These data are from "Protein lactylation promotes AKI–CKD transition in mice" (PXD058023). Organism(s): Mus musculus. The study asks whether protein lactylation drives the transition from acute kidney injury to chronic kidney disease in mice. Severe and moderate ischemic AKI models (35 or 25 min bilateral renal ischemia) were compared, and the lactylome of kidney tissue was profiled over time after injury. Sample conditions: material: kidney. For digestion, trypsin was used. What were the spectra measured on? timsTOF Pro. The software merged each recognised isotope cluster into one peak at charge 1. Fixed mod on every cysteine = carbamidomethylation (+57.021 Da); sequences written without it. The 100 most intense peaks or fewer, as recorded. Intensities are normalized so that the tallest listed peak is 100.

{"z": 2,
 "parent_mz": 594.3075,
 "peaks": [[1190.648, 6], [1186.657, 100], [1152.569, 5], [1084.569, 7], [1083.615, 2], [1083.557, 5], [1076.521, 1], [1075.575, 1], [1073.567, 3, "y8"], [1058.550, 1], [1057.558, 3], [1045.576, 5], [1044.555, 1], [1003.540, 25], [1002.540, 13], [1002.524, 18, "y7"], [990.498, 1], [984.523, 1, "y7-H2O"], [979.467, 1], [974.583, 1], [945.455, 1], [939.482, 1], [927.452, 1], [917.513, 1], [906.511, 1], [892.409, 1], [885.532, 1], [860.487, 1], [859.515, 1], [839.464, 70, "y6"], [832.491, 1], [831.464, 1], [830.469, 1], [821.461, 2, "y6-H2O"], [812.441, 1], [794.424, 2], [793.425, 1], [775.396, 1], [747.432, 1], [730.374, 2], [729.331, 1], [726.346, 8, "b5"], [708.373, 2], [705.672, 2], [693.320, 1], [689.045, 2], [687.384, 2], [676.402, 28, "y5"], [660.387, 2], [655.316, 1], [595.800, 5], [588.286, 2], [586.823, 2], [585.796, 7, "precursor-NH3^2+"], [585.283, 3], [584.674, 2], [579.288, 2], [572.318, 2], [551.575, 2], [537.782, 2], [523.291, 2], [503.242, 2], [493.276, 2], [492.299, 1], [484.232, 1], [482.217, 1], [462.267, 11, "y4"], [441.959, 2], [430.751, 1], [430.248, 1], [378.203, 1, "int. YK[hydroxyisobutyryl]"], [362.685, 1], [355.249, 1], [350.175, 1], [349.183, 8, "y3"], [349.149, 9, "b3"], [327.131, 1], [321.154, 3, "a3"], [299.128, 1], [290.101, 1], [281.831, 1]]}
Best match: NAYYK[hydroxyisobutyryl]LSSR
How sure: 0.90
Not ruled out: -
Mods: hydroxyisobutyrylation on K5; Elemental formula: C53H82N14O17; Calculated mass: 1186.5982 Da; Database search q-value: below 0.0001; From protein: Integrin beta-2 (Itgb2, P11835); Protein's organism: Mus musculus; Neutral mass: 1186.600 Da